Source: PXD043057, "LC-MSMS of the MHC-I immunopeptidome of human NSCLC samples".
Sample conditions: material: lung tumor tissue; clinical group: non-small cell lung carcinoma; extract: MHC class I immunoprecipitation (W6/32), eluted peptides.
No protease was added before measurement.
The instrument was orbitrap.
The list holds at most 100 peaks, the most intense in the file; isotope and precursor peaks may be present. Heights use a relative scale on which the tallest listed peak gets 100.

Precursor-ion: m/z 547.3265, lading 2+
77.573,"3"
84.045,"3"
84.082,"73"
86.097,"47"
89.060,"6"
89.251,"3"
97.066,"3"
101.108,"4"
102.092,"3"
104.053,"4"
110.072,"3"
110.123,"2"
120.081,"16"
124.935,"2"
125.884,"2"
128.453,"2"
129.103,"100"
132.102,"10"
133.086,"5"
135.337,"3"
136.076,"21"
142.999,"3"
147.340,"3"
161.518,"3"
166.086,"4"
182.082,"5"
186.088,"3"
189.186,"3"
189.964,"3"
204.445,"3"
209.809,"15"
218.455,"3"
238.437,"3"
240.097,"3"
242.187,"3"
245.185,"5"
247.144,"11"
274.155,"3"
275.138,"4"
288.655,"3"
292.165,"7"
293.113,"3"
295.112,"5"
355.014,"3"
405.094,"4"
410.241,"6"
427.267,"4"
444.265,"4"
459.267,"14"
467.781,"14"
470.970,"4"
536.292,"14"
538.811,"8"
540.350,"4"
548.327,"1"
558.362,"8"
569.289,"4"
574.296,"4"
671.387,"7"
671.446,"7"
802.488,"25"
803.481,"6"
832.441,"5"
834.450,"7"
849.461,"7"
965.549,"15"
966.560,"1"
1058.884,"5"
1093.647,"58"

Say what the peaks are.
[(84.082, "Imm-K-NH3"), (86.097, "Imm-L/I"), (101.108, "a1"), (104.053, "Imm-M"), (132.102, "y1"), (136.076, "Imm-Y"), (245.185, "y2"), (274.155, "b2-H2O"), (275.138, "b2-NH3"), (292.165, "b2"), (427.267, "int LKAN"), (444.265, "int MLKA"), (536.292, "b4"), (538.811, "parent-NH3++"), (558.362, "y5"), (671.446, "y6"), (802.488, "y7"), (832.441, "b7-NH3"), (849.461, "b7"), (965.549, "y8"), (966.560, "y8 iso1"), (1093.647, "parent")]

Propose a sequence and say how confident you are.
- KYMLKANLI - 99%

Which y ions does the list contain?
y1, y2, y5, y6, y7 and y8.

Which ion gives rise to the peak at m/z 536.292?
At m/z 536.292: b4, corresponding to the first 4 residues (KYML), charge 1+.

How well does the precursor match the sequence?
Error +1.7 ppm vs. calculated m/z 547.3255.

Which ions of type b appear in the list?
b2, b4 and b7.